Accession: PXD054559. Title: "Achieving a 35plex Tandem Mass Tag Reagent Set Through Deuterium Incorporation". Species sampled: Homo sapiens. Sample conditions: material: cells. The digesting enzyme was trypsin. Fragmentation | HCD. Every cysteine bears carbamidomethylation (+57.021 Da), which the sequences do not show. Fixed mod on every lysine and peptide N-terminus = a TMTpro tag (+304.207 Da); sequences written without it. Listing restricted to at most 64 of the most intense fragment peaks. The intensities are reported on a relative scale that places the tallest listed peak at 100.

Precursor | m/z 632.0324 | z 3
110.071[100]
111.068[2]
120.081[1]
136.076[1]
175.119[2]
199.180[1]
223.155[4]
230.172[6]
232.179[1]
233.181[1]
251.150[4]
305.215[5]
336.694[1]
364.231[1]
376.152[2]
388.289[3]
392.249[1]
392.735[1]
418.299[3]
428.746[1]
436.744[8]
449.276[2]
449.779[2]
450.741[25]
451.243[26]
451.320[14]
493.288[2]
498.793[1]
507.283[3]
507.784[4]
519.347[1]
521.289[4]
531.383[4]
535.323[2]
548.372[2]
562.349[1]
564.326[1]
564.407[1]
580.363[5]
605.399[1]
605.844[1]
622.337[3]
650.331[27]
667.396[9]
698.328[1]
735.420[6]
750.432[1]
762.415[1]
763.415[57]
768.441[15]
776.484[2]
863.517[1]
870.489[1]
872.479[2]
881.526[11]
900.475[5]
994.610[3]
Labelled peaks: {"y1 +K": 451.320, "y2 +E": 580.363, "y3 +S": 667.396, "y4 +T": 768.441, "y5 +I": 881.526, "y6 +I": 994.610, "b1 +S": 392.249, "b2 +E": 521.289, "b3 +E": 650.331, "b4 +L": 763.415, "b5 +H": 900.475, "b5++": 450.741, "b6++ +I": 507.283, "y2-H2O": 562.349, "y4-H2O": 750.432, "y5-H2O": 863.517, "a3": 622.337, "a4": 735.420, "a5": 872.479, "int LH-CO": 223.155, "int LH": 251.150, "imm(H)": 110.071, "cleaved tag": 305.215, "b5++ isotope": 451.243}
Best hit: SEELHIITSEK
Confidence: 99%
Calculated monoisotopic mass: 1893.0704 Da | Precursor mass error: +2.6 ppm | Matched intensity: 83% | Observed mass: 1893.075 Da | Order not fixed by the main ion series: none